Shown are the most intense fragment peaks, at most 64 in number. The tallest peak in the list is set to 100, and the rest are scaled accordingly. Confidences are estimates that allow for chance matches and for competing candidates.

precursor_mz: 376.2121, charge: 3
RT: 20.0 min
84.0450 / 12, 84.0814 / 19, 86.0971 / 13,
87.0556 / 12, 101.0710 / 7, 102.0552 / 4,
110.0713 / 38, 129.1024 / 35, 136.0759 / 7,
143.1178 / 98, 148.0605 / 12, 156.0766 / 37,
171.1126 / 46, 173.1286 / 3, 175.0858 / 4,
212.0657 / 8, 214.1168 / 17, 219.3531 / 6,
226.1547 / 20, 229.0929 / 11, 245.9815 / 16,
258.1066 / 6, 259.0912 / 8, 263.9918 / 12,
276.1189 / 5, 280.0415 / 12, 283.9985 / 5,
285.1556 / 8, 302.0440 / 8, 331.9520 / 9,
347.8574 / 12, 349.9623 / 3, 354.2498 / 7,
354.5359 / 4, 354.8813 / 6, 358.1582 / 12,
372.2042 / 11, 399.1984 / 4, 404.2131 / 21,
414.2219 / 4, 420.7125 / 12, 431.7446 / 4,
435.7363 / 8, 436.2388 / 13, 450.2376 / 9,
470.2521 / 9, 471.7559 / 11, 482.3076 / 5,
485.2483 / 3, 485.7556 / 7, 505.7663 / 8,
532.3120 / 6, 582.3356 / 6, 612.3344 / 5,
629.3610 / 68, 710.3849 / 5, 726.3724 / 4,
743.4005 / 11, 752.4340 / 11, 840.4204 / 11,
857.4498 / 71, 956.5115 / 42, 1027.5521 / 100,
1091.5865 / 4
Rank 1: VAVNNPKKQE, 99%
Mods: none
Theoretical neutral mass: 1125.6142 Da
Error: +0.2 ppm
Bond coverage: 9 of 9
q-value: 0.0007
Protein: Dolichyl-diphosphooligosaccharide--protein glycosyltransferase subunit 4 (OST4, P0C6T2)
Location: 28-37
Measured neutral mass: 1125.614 Da
Residues the ladder does not order: none
Peaks accounted for:
y1+	148.06
y2+	276.12
y3+	404.21
y4+	532.31
y5+	629.36
y6+	743.40
y6++	372.20
y7+	857.45
y8+	956.51
y9+	1027.55
b2+	171.11
y2-H2O+	258.11
y2-NH3+	259.09
y5-NH3+	612.33
y6-NH3+	726.37
y7-NH3+	840.42
y7-NH3++	420.71
y8-NH3++	470.25
y9-NH3++	505.77
a2+	143.12
internal-VN	214.12
internal-PK	226.15
internal-NN	229.09
internal-AVN	285.16
internal-PKK	354.25
internal-AVNN	399.20
internal-PKKQ	482.31
immonium E-H2O	84.05
immonium K-NH3	84.08
immonium N	87.06
immonium Q	101.07
immonium E	102.06

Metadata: Sample species: Homo sapiens. Digestion protocol: none (no protease). What were the spectra measured on? orbitrap.